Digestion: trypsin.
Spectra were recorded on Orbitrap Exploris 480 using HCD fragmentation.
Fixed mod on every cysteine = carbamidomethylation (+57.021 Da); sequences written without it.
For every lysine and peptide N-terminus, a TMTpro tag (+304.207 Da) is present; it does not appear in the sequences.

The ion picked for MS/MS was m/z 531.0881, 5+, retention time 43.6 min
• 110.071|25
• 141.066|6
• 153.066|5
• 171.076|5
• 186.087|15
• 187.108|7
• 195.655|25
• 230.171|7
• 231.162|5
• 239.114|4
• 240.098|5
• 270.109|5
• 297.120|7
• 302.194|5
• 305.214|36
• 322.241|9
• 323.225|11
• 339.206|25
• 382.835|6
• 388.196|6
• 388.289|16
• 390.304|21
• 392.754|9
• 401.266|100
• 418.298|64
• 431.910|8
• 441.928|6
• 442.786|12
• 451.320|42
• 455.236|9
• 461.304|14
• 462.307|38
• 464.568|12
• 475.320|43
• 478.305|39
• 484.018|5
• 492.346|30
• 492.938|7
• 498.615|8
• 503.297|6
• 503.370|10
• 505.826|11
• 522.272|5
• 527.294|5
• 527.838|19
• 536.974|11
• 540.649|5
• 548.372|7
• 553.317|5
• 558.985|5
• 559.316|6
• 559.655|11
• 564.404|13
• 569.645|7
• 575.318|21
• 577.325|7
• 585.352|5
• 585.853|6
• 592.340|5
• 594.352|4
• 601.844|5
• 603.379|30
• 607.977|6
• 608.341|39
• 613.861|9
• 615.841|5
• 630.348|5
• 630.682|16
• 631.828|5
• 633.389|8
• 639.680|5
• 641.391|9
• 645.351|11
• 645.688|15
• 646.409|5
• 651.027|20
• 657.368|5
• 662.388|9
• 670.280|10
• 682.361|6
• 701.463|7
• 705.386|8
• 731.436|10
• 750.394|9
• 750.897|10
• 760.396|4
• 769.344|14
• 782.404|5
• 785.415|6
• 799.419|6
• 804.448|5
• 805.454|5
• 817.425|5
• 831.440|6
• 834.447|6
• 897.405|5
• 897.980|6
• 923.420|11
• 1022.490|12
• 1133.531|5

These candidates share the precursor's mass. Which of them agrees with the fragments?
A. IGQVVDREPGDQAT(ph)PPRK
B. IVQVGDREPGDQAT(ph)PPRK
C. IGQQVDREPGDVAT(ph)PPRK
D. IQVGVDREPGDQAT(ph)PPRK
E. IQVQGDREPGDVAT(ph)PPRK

Answer: C

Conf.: very strong
Marked peaks: 270.109 -> int PGD, 305.214 -> intact tag, 390.304 -> a1, 392.754 -> y4-NH3++, 401.266 -> y4++, 418.298 -> b1, 442.786 -> y5-H3PO4++, 451.320 -> y1, 475.320 -> b2, 478.305 -> y6-H3PO4++, 527.294 -> y6++, 527.838 -> y7-H3PO4++, 585.352 -> y8-H3PO4++, 585.853 -> y8-H3PO4++ iso1, 603.379 -> b3, 607.977 -> y13+++, 613.861 -> y9-H3PO4++, 615.841 -> b8++, 662.388 -> y10-H3PO4++, 731.436 -> b4, 750.394 -> b11++, 750.897 -> b11++ iso1